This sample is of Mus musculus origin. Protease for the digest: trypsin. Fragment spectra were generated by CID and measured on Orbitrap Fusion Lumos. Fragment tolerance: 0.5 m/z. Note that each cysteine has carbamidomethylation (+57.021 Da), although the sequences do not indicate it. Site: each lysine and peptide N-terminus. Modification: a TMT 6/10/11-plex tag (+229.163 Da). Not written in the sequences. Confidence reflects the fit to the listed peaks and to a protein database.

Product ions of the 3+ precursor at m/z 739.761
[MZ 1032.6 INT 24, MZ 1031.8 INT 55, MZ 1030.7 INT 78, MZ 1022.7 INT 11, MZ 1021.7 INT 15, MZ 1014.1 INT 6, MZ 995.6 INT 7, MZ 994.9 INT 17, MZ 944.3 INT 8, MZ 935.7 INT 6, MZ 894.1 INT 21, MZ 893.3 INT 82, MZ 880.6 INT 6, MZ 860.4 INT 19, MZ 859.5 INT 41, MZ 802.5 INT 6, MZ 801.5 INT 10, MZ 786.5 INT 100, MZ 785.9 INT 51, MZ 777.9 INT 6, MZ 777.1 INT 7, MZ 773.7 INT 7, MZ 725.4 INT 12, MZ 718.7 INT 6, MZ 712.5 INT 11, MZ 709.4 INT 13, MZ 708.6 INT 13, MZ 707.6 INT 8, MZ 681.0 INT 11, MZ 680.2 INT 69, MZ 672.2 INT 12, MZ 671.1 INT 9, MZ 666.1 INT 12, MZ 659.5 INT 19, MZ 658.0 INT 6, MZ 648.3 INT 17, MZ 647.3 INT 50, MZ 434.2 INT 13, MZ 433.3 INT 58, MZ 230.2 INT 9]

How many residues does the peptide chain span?
Residues: 14.

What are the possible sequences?
TQNVEVTKPDVDGK (prob. 0.99)

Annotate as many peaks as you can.
433.3	y2 +GK
647.3	y4 +VD
859.5	y6 +PD
659.5	y8++ +TK
709.4	y9++ +V
773.7	y10++ +E
944.3	y13++ +QNV
230.2	b2++ +TQ
672.2	b4 +NV
801.5	b5 +E
680.2	b8++ +VTK
785.9	b10++ +PD
893.3	b12++ +VD
671.1	b8-H2O++
777.1	b10-H2O++
434.2	y2 M+1
648.3	y4 M+1
802.5	b5 M+1
860.4	y6 M+1

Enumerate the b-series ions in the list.
b2, b4, b5, b8, b10 and b12.

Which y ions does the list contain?
y2, y4, y6, y8, y9, y10 and y13.

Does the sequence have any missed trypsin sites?
There are none.

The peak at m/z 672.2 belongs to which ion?
The peak at m/z 672.2 comes from b4, that is, the first 4 residues (TQNV), charge 1+.